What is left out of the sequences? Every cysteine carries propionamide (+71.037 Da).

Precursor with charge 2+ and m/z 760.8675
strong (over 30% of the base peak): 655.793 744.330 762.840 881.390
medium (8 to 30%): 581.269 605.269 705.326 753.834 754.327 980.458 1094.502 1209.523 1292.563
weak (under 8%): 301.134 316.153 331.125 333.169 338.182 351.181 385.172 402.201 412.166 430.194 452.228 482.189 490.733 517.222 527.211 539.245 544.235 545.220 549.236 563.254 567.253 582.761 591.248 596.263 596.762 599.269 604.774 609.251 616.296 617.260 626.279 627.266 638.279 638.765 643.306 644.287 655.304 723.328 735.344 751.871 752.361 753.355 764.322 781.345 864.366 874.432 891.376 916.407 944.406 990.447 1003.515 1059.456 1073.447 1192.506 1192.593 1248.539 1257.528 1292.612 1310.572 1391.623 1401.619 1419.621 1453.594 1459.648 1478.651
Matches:
* IDSSDEDRISEVR (90%)
PTMs: none | Elemental formula: C60H101N19O27 | Calculated mass: 1519.7114 Da | Error: +5.9 ppm | Protein's organism: Homo sapiens | Measured neutral mass: 1519.720 Da | Order not shown by the fragments: I1-D2, S4-D5, E6-R13
Fragment assignments: 1292.61 [y11]; 316.15 [b3]; 752.36 [precursor-17^2]; 1003.52 [y8]; 385.17 [b4-18]; 751.87 [precursor-18^2]

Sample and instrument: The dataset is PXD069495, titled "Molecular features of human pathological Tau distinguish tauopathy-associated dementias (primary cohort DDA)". The specimen is from Homo sapiens. Sample details: material: cerebral cortex; clinical group: Alzheimer disease; extract: sarkosyl-insoluble fraction. Proteins were proteolysed with trypsin. Mass spectrometer used: timsTOF Pro.